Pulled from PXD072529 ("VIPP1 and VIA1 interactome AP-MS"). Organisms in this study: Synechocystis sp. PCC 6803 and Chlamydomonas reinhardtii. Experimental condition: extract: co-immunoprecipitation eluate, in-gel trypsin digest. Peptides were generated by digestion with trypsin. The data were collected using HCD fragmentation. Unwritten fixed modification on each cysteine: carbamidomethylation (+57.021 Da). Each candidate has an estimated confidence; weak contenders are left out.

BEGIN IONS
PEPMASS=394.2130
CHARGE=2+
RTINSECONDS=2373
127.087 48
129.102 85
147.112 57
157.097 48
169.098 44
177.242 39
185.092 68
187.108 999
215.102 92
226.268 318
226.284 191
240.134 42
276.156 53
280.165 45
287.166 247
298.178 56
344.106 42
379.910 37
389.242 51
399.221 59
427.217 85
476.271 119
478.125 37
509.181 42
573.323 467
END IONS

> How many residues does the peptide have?
7 residues long.

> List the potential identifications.
DVPSLEK [high, 99%]

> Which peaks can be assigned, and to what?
{"129.102": "y1-H2O", "147.112": "y1", "157.097": "internal PS-CO", "185.092": "internal PS", "187.108": "a2", "215.102": "b2", "276.156": "y2", "280.165": "internal PSL-H2O", "287.166": "y5 2+", "298.178": "internal PSL", "389.242": "y3", "427.217": "internal PSLE", "476.271": "y4", "573.323": "y5"}

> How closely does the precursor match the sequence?
Computed m/z 394.2134, giving -1.1 ppm error.

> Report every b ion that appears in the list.
b2.